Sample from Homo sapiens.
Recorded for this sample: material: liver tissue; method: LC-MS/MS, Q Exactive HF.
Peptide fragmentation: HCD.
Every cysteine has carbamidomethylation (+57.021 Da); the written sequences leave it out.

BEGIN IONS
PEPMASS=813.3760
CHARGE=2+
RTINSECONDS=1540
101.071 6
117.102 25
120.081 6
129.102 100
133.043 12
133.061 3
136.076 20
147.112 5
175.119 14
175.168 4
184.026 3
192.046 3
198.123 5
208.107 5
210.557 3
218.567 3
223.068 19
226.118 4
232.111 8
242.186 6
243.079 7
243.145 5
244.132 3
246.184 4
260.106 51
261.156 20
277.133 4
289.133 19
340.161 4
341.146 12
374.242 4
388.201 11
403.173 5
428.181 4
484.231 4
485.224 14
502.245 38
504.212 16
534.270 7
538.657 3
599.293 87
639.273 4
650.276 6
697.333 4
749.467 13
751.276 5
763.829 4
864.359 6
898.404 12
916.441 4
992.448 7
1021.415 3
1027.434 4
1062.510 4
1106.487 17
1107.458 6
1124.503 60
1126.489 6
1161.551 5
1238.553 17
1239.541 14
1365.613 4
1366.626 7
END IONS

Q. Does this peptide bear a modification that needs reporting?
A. None to report.

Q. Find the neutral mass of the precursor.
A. 1624.737 Da, which is the difference m/z − 1.00728 multiplied by 2.

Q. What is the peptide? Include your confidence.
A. {"VCKNPESNYCLKN": "99%"}

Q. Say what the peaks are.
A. 599.293 b(5), 1124.503 y(9), 260.106 b(2), 502.245 b(4), 136.076 Imm-Y, 261.156 y(2), 289.133 CK internal, 1106.487 y(9)-H2O, 1238.553 y(10), 485.224 b(4)-NH3, 898.404 y(7), 341.146 NPE internal, 133.043 Imm-C(cam), 388.201 b(3), 232.111 a(2), 534.270 y(4), 1366.626 y(11), 242.186 LK internal, 1107.458 y(9)-NH3, 403.173 CKN internal, 751.276 PESNYC internal, 243.145 y(2)-H2O, 763.829 y(12)^2, 374.242 y(3), 484.231 b(4)-H2O, 1027.434 y(8), 428.181 NPES internal, 697.333 y(5), 1365.613 b(11), 133.061 y(1), 244.132 y(2)-NH3

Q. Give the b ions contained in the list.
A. b2, b3, b4, b5 and b11.